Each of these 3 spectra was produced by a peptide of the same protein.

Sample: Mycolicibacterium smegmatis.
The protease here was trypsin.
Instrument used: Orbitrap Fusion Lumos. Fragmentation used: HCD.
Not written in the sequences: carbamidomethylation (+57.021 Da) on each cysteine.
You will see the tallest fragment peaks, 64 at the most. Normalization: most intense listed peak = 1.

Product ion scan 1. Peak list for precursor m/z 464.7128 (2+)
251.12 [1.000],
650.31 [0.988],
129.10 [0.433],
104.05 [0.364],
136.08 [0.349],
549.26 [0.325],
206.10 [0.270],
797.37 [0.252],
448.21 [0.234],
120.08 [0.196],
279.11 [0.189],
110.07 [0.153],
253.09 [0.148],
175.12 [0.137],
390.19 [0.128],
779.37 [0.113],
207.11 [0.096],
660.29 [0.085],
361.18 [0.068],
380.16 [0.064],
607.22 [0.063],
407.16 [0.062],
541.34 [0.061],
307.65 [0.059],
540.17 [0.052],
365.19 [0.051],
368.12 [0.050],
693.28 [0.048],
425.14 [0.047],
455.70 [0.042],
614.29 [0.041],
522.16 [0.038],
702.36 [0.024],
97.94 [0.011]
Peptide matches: {"MFTTSGER": 0.99}
Peak assignments:
  104.05 immonium M
  120.08 immonium F
  175.12 y1
  251.12 a2
  279.11 b2
  361.18 y3
  380.16 b3
  390.19 y7-H2O^2
  448.21 y4
  455.70 prec-H2O^2
  549.26 y5
  650.31 y6
  779.37 y7-H2O
  797.37 y7

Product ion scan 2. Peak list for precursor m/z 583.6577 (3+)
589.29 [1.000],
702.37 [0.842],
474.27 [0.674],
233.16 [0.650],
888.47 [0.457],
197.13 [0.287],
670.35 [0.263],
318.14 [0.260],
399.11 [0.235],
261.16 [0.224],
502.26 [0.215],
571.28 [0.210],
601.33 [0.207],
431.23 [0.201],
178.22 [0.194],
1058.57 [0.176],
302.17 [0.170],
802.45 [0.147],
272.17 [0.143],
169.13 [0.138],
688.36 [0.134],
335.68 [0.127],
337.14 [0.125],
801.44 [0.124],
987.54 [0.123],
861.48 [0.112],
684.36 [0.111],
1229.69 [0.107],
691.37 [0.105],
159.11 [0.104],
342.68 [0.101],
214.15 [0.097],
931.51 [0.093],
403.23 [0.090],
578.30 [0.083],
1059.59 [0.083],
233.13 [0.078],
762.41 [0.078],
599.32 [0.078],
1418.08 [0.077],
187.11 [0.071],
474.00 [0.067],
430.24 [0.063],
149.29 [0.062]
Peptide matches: {"FLPYGIAVSVLDTTPR": 0.99}
Peak assignments:
  159.11 internal-VS-CO
  187.11 internal-VS
  233.16 a2
  261.16 b2
  272.17 y2
  318.14 internal-PYG
  342.68 y6-H2O^2
  431.23 internal-LPYG
  474.27 y4
  502.26 internal-PYGIA
  571.28 y5-H2O
  578.30 b5
  589.29 y5
  601.33 internal-PYGIAV
  684.36 y6-H2O
  691.37 b6
  702.37 y6
  762.41 b7
  801.44 y7
  861.48 b8
  888.47 y8
  987.54 y9
  1058.57 y10

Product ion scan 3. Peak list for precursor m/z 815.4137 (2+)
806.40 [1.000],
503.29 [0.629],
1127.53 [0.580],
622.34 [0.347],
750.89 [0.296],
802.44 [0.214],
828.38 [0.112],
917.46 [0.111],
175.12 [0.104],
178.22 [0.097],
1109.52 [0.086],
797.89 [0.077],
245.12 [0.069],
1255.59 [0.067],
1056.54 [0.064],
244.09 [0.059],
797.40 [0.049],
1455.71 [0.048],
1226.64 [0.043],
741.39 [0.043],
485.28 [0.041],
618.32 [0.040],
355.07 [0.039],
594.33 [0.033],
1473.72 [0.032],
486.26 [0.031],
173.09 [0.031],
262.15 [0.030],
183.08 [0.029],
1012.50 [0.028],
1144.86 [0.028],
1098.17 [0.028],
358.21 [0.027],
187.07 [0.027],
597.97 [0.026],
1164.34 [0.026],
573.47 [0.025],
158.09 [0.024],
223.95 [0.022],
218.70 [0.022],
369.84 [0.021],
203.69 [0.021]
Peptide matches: {"EAGEGLRDALDQISR": 0.99}
Peak assignments:
  158.09 y1-NH3
  173.09 a2
  175.12 y1
  183.08 b2-H2O
  187.07 internal-GE
  244.09 internal-DQ
  245.12 y2-NH3
  262.15 y2
  358.21 y3-NH3
  485.28 y4-H2O
  486.26 y4-NH3
  503.29 y4
  618.32 y5
  622.34 y11^2
  750.89 y14^2
  802.44 y7
  806.40 prec-H2O^2
  828.38 b8
  917.46 y8
  1012.50 b10
  1056.54 y9-NH3
  1109.52 b11-H2O
  1127.53 b11
  1226.64 y11-NH3
  1255.59 b12
  1455.71 b14

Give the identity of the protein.
Transmembrane protein (MSMEI_3598, I7GA82).

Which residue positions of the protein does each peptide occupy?
EAGEGLRDALDQISR (20-34), MFTTSGER (35-42), FLPYGIAVSVLDTTPR (112-127).

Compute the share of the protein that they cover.
Coverage by residue: 39 of 143 (27%).